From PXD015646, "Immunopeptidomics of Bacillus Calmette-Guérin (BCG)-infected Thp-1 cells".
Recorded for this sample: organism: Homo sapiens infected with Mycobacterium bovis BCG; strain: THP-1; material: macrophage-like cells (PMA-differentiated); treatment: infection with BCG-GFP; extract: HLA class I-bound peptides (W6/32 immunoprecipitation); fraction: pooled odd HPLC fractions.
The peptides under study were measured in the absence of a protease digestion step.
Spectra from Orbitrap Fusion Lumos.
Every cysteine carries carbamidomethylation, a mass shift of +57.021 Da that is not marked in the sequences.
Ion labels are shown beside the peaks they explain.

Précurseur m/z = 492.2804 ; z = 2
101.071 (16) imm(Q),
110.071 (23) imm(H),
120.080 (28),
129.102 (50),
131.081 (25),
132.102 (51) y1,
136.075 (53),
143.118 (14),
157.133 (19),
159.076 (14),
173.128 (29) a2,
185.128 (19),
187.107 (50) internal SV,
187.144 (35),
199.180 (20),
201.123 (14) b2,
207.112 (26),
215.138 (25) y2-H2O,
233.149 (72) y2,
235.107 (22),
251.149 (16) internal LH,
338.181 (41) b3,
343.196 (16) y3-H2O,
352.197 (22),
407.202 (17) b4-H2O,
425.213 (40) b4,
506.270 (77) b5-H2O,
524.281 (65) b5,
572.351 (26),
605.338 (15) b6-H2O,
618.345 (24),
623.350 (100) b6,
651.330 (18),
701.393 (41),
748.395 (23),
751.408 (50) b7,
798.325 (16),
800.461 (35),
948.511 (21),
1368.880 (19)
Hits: {"SLHSVVQTL": "99%"}
Elemental formula: C43H74N12O14; Precursor error: +1.5 ppm; Intensity explained: 56%; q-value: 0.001; Source protein: CAP-Gly domain-containing linker protein 1 (CLIP1, P30622); Neutral mass: 982.546 Da; Order taken from the database: S1-L2